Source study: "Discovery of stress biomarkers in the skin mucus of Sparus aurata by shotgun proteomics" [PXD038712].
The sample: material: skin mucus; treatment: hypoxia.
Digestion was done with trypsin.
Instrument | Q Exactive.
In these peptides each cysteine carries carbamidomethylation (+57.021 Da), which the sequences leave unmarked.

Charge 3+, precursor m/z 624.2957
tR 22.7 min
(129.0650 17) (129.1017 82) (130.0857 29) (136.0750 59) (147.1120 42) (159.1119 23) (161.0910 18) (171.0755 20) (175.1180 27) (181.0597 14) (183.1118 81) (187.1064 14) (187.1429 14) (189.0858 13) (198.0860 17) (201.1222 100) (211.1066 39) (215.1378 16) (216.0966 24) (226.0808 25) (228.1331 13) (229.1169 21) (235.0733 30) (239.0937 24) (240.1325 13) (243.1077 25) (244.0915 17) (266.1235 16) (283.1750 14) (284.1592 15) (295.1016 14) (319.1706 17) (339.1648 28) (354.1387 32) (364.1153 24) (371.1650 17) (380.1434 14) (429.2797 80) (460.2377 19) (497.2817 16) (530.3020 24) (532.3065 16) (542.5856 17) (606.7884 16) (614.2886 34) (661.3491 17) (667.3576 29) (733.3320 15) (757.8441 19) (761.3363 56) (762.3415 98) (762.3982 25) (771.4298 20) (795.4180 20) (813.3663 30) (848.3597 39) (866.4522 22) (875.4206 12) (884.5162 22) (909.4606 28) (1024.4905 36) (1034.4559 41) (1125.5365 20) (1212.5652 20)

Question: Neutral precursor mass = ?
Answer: 1869.865 Da; that is (m/z − 1.00728) times 3.

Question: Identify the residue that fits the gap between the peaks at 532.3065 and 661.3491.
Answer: A difference of 129.0426 is observed; it matches glutamate (E), residue mass 129.0426.

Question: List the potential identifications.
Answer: EVQSTNSTDFTEEQKK 99%

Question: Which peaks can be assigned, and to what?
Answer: 129.1017 y1-H2O; 130.0857 y1-NH3; 147.1120 y1; 201.1222 a2; 211.1066 b2-H2O; 229.1169 b2; 339.1648 b3-H2O; 532.3065 y4; 606.7884 y10^2; 661.3491 y5; 757.8441 y13^2; 762.3982 y6; 813.3663 y14-NH3^2; 909.4606 y7; 1024.4905 y8; 1125.5365 y9; 1212.5652 y10

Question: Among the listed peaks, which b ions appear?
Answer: b2.